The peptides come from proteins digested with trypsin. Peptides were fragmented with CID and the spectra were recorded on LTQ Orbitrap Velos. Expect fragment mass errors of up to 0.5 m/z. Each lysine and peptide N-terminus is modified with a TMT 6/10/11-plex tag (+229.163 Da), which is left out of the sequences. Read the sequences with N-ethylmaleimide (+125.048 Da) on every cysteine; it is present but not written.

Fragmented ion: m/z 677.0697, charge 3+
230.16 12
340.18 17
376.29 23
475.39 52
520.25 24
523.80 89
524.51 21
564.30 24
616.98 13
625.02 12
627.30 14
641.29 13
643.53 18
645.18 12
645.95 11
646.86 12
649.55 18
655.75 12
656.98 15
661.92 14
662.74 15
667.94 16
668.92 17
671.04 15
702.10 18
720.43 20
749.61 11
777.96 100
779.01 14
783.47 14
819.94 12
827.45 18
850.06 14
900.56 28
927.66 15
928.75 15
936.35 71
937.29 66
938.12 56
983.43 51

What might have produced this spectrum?
SFYGIADKVDVK
Est. probability: 99%
Next best: none

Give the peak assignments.
777.96 b10++
523.80 y5++
475.39 y2+
983.43 b7+
376.29 y1+
720.43 b9++
827.45 b11++
702.10 y9++
627.30 b3+
783.47 y10++
661.92 b8-H2O++
616.98 y7++

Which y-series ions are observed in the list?
y1, y2, y5, y7, y9 and y10.